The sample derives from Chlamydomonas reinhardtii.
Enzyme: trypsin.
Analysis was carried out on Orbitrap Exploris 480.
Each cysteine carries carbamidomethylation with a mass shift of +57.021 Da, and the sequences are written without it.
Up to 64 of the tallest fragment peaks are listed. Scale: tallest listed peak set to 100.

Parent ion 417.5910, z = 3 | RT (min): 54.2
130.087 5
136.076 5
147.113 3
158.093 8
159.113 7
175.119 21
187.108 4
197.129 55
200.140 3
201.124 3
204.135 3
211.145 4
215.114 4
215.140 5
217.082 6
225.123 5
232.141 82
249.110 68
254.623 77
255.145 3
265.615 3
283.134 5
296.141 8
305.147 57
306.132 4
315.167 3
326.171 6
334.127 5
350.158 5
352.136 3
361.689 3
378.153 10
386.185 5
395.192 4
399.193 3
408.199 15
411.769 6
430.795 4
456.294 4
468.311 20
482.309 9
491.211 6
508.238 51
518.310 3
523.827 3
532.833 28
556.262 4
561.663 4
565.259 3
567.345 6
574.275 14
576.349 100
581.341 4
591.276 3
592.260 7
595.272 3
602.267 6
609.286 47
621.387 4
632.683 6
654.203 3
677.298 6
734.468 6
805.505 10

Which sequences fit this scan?
VSEIALRPLPR
Reliability: very strong

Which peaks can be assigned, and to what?
- 158.093: y1-NH3
- 159.113: a2
- 175.119: y1
- 187.108: b2
- 255.145: y2-NH3
- 411.769: y7^2
- 468.311: y8^2
- 482.309: y4
- 523.827: y9-H2O^2
- 532.833: y9^2
- 567.345: y10-H2O^2
- 576.349: y10^2
- 621.387: y5-NH3
- 734.468: y6-NH3
- 805.505: y7-NH3

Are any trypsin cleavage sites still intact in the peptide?
It has none.

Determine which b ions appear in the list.
b2.

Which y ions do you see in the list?
y1, y4, y7, y8, y9 and y10.

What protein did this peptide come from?
CBS domain-containing protein (CHLRE_01g037150v5, A0A2K3E760), residues 685 to 695.